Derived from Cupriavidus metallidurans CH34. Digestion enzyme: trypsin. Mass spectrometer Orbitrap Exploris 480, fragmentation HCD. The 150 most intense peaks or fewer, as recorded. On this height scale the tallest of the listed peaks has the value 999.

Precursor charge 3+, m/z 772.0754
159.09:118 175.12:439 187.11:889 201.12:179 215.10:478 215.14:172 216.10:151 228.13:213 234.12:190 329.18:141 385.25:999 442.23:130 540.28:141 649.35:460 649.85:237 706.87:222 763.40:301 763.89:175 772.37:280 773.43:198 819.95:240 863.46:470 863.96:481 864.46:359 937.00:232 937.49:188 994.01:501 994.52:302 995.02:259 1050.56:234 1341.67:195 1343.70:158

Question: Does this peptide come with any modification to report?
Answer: No, there is none to report.

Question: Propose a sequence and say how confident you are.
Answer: DVINFSILDNLEVGERDPLR
Est. probability: 99%

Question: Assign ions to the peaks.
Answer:
| m/z | ion |
|---|---|
| 175.12 | y1 |
| 385.25 | y3 |
| 649.35 | y11++ |
| 706.87 | y12++ |
| 763.40 | y13++ |
| 819.95 | y14++ |
| 863.46 | y15++ |
| 937.00 | y16++ |
| 994.01 | y17++ |
| 1050.56 | y18++ |
| 215.10 | b2 |
| 442.23 | b4 |
| 187.11 | a2 |
| 201.12 | int(SI) |
| 228.13 | int(IN) |
| 649.85 | y11++ iso1 |
| 863.96 | y15++ iso1 |
| 864.46 | y15++ iso2 |
| 994.52 | y17++ iso1 |
| 995.02 | y17++ iso2 |

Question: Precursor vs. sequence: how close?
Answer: The calculated value is m/z 772.0728, and the resulting error is +3.4 ppm.

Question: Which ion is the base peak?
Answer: Identity of m/z 385.25: y3 - the last 3 residues (PLR), charge 1+.